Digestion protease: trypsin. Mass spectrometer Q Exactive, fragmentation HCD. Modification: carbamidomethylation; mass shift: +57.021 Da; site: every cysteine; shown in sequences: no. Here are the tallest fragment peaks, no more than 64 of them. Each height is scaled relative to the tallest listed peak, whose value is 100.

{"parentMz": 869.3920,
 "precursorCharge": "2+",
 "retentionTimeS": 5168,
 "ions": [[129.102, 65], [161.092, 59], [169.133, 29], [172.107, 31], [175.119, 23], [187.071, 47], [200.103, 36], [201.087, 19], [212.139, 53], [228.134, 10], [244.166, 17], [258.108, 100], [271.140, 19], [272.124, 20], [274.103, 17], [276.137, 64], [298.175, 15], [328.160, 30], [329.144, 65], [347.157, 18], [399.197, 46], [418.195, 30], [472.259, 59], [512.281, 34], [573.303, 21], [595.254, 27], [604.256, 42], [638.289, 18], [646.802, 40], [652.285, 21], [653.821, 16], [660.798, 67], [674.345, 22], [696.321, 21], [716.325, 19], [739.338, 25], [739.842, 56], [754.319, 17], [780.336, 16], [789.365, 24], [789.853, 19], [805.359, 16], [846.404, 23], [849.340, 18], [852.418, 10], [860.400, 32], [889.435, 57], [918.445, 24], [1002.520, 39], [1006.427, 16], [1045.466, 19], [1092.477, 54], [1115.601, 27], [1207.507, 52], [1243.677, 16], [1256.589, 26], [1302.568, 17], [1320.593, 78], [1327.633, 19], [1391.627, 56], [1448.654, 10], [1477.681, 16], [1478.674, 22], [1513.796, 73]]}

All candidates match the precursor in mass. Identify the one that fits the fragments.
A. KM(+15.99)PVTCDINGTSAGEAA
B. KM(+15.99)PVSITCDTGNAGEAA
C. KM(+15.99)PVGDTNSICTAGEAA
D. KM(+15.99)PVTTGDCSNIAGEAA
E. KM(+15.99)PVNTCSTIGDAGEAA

D, which is KM(+15.99)PVTTGDCSNIAGEAA. b and y ion matches: 12 for A, 11 for B, 11 for C, 16 for D and 11 for E.

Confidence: high, 98%
Peak labels:
161.092: y2
187.071: internal GE
201.087: internal EA
212.139: b2-CH4SO
228.134: internal NI
258.108: internal AGE
272.124: y3-H2O
274.103: internal TGD
276.137: b2
298.175: internal PVT
329.144: y4-H2O
347.157: y4
418.195: y5
472.259: b4
573.303: b5
595.254: b11-H2O(2+)
604.256: b11(2+)
652.285: b12-NH3(2+)
660.798: b12(2+)
674.345: b6
696.321: b13(2+)
716.325: b14-NH3(2+)
780.336: b15-H2O(2+)
846.404: b8
860.400: prec-H2O(2+)
1006.427: b9
1207.507: b11
1256.589: b12-CH4SO
1302.568: b12-H2O
1320.593: b12
1327.633: b13-CH4SO
1391.627: b13
1448.654: b14